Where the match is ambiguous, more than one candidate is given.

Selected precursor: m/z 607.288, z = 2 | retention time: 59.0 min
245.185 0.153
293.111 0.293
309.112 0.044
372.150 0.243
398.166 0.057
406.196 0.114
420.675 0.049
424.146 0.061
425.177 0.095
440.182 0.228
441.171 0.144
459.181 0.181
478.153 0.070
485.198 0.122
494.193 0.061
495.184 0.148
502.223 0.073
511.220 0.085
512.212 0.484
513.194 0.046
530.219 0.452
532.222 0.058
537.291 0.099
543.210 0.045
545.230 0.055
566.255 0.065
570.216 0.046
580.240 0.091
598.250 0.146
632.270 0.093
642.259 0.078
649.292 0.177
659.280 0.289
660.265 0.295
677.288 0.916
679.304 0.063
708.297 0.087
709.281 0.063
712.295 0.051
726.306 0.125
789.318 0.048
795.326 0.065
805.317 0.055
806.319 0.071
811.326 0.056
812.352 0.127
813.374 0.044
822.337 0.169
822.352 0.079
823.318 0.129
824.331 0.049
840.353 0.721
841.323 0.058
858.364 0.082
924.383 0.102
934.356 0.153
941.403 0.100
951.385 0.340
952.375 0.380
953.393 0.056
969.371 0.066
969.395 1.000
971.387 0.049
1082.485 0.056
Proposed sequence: DQQSAFYEIL - 95%; else QDQSAFYEIL - 5%
The order of two neighbouring residues is in doubt.
Modified residues: none; Calculated monoisotopic mass: 1212.5663 Da; Intensity explained: 72%; Bonds covered: 7 of 9; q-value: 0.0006; From protein: Immunoglobulin G-binding protein A (spa, P38507); Protein positions: 103-112; Specificity: one end was not made by the enzyme; Residues whose order the peaks leave open: D1-Q3
Peak labels, taking the likeliest candidate:
245.185 0.153 = y2+
293.111 0.293 = internal YE
309.112 0.044 = ?
372.150 0.243 = b3+
398.166 0.057 = ?
406.196 0.114 = internal YEI
420.675 0.049 = ?
424.146 0.061 = ?
425.177 0.095 = ?
440.182 0.228 = internal FYE
441.171 0.144 = b4-H2O+
459.181 0.181 = b4+
478.153 0.070 = ?
485.198 0.122 = ?
494.193 0.061 = ?
495.184 0.148 = ?
502.223 0.073 = a5+
511.220 0.085 = internal AFYE
512.212 0.484 = b5-H2O+
513.194 0.046 = b5-NH3+
530.219 0.452 = b5+
532.222 0.058 = ?
537.291 0.099 = y4+
543.210 0.045 = ?
545.230 0.055 = ?
566.255 0.065 = ?
570.216 0.046 = ?
580.240 0.091 = ?
598.250 0.146 = ?
632.270 0.093 = ?
642.259 0.078 = ?
649.292 0.177 = a6+
659.280 0.289 = b6-H2O+
660.265 0.295 = b6-NH3+
677.288 0.916 = b6+
679.304 0.063 = ?
708.297 0.087 = ?
709.281 0.063 = ?
712.295 0.051 = ?
726.306 0.125 = ?
789.318 0.048 = ?
795.326 0.065 = ?
805.317 0.055 = ?
806.319 0.071 = ?
811.326 0.056 = ?
812.352 0.127 = a7+
813.374 0.044 = ?
822.337 0.169 = b7-H2O+
822.352 0.079 = ?
823.318 0.129 = b7-NH3+
824.331 0.049 = ?
840.353 0.721 = b7+
841.323 0.058 = ?
858.364 0.082 = ?
924.383 0.102 = ?
934.356 0.153 = ?
941.403 0.100 = a8+
951.385 0.340 = b8-H2O+
952.375 0.380 = b8-NH3+
953.393 0.056 = ?
969.371 0.066 = ?
969.395 1.000 = b8+
971.387 0.049 = ?
1082.485 0.056 = b9+

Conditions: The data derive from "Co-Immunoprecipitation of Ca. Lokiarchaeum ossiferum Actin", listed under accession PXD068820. The analysed material came from Candidatus Lokiarchaeum ossiferum. Sample conditions: material: formaldehyde-crosslinked cell lysate; treatment: anti-Lokiactin antibody pull-down; extract: immunoprecipitation, on-bead digest. The digesting enzyme was trypsin. For these measurements the instrument was timsTOF HT.